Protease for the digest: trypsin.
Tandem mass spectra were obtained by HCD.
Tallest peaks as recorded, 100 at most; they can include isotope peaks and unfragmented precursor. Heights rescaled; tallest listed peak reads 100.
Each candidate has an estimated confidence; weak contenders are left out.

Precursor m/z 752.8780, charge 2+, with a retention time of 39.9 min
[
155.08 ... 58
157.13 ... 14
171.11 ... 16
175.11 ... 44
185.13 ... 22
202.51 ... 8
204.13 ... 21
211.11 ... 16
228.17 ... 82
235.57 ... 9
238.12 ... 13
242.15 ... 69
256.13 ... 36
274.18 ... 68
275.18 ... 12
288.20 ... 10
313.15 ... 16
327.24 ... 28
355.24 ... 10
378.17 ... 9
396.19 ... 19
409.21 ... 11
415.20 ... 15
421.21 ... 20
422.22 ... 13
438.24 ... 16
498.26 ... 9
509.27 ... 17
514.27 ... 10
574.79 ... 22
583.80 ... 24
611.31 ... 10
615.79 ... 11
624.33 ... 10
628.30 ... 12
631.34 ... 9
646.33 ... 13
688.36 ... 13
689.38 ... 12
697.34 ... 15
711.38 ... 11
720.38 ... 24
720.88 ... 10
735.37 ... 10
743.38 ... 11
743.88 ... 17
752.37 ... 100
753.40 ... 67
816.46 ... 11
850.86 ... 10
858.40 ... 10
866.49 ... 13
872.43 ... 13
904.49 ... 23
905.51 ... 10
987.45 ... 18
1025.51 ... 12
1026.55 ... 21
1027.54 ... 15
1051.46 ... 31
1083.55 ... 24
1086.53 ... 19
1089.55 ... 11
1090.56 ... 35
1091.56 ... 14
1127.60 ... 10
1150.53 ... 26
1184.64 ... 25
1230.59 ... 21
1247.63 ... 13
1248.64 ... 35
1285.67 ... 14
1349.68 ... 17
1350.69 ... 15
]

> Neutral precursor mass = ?
1503.741 Da, from (m/z − 1.00728) × 2.

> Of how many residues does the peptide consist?
Its length is 14 residues.

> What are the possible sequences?
LAGLVEEM(+15.99)HAAYGK, probability 99%

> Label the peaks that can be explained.
m/z 157.13: a2
m/z 185.13: b2
m/z 204.13: y2
m/z 242.15: b3
m/z 327.24: a4
m/z 355.24: b4
m/z 421.21: y4-NH3
m/z 438.24: y4
m/z 509.27: y5
m/z 646.33: y6
m/z 720.88: parent-CH4SO²⁺
m/z 743.88: parent-H2O²⁺
m/z 1051.46: y9
m/z 1150.53: y10